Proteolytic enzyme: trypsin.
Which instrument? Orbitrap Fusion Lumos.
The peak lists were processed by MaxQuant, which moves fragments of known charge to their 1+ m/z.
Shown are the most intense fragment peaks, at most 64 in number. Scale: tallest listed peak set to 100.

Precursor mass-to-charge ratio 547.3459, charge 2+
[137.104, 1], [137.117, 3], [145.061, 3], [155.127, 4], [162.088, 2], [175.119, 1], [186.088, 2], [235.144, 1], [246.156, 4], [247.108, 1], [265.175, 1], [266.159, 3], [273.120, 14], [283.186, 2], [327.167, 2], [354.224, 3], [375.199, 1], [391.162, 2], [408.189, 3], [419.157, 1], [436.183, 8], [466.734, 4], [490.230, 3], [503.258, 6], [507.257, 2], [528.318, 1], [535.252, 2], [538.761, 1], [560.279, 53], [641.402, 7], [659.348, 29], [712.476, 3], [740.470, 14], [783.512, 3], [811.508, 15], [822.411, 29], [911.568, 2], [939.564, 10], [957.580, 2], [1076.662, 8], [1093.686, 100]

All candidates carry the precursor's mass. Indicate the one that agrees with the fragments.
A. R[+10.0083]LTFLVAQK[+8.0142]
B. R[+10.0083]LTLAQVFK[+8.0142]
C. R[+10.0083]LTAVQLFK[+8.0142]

R[+10.0083]LTFLVAQK[+8.0142], choice A.

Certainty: 0.99
What each peak is: y1 155.127, y2 283.186, y3 354.224, b4 528.318, b5 641.402, b6 740.470, b7 811.508, b8 939.564, y1-H2O 137.117, y2-H2O 265.175, y2-NH3 266.159, a6 712.476, a7 783.512, a8 911.568, parent 1093.686